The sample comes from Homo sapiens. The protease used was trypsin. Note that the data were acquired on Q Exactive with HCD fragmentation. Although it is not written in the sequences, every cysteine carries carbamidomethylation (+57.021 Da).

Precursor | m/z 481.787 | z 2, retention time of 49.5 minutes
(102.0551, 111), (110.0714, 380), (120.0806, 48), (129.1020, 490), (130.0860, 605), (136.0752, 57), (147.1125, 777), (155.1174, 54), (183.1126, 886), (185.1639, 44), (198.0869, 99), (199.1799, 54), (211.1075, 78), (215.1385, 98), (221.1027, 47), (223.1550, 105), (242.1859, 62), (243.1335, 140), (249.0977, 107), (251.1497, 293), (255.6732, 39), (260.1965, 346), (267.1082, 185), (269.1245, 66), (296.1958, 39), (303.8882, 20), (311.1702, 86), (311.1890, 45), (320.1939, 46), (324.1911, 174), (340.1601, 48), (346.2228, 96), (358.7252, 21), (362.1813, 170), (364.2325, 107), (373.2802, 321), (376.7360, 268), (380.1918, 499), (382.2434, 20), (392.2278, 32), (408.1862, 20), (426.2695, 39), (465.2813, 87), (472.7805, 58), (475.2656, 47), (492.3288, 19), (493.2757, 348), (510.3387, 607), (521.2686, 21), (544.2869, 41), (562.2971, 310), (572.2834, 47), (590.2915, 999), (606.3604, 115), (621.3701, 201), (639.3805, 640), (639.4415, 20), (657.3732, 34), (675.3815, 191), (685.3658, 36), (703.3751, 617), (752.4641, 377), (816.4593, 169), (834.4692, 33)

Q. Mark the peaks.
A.
590.2915  b5
183.1126  a2
147.1125  y1
639.3805  y5
703.3751  b6
510.3387  y4
130.0860  y1-NH3
380.1918  int(LEH)
129.1020  y1-H2O
110.0714  immonium H
752.4641  y6
493.2757  int(LEHL)
260.1965  y2
373.2802  y3
562.2971  a5
251.1497  int(HL)
376.7360  y6^2
621.3701  y5-H2O
675.3815  a6
267.1082  int(EH)
324.1911  b3
362.1813  int(LEH-H2O)
816.4593  b7
243.1335  int(LE)
102.0551  immonium E
364.2325  int(HLL)
249.0977  int(EH-H2O)
223.1550  int(HL-CO)
215.1385  int(LE-CO)
211.1075  b2
242.1859  y2-H2O
472.7805  parent-H2O^2
572.2834  b5-H2O
320.1939  y5^2
311.1890  y5-H2O^2
296.1958  a3
255.6732  y4^2
426.2695  y7^2
685.3658  b6-H2O
492.3288  y4-H2O

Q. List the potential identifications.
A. [-17.0265]-QVLEHLLK 0.99

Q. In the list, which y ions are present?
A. y1, y2, y3, y4, y5, y6 and y7.

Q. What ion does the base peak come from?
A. The signal at m/z 590.2915 is annotated b5: the first 5 residues (QVLEH), charge 1+.